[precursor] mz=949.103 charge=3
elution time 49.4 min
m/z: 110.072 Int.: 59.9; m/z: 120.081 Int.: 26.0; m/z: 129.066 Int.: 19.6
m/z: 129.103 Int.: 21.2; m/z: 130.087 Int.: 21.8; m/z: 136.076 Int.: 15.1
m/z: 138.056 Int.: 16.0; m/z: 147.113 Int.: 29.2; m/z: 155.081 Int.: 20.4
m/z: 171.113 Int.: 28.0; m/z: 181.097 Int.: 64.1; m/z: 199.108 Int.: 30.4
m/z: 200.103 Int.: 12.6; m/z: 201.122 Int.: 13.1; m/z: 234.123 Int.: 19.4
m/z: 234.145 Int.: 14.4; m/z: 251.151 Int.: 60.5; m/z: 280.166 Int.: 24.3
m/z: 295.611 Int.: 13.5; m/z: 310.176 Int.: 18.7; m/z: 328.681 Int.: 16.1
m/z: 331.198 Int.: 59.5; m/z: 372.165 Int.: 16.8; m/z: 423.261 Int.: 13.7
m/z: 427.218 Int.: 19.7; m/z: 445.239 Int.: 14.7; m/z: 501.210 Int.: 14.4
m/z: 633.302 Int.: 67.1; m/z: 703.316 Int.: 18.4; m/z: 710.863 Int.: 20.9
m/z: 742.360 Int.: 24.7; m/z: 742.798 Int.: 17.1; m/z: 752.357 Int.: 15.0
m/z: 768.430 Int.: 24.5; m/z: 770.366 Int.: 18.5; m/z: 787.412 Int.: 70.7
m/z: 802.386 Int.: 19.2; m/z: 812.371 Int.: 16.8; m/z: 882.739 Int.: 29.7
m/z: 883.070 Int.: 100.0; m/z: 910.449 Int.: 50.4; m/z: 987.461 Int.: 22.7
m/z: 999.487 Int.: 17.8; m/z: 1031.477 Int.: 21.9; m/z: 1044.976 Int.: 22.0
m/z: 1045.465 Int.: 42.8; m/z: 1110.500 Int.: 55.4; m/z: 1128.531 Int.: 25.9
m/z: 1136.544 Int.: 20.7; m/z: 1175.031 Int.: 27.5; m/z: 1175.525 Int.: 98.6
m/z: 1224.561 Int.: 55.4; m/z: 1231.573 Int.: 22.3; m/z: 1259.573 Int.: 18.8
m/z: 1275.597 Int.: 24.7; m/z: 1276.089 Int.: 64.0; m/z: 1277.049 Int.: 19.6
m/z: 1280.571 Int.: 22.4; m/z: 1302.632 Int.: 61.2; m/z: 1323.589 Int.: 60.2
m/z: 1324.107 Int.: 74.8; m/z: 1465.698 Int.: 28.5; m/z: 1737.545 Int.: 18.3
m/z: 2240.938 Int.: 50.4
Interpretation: GAAPTVEMDEELHYASLNFHGMNPSK
Match confidence: very high
Alternative assignments: none in contention
Molecular formula: C123H185N33O41S2
Backbone bonds with an ion: 17 of 25
Source protein: Myeloid cell surface antigen CD33 (CD33, P20138)
Residues: 327-352
Species: Homo sapiens
Observed mass: 2844.287 Da
Stretches of unproven order: G1-A2, P4-T5, E10-H13, S16-L17, N18-F19, G21-M22
Interpreted peaks: y6 at 633.302 | y12 at 1302.632 | y23^2 at 1323.589 | imm. H at 110.072 | y3 at 331.198 | y19^2 at 1110.500 | y21^2 at 1224.561 | y23^3 at 882.739 | y1 at 147.113 | y13 at 1465.698 | y20^2 at 1175.031 | imm. F at 120.081 | y17^2 at 987.461 | y11 at 1231.573 | y18^2 at 1044.976 | y9 at 1031.477 | y1-NH3 at 130.087 | y1-H2O at 129.103 | PTVE internal at 427.218 | b2 at 129.066 | y7 at 770.366 | HYA internal at 372.165 | imm. Y at 136.076 | y7-H2O at 752.357 | y4 at 445.239 | y2 at 234.145 | b3 at 200.103

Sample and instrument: The sample comes from Homo sapiens. Which fragmentation method? HCD.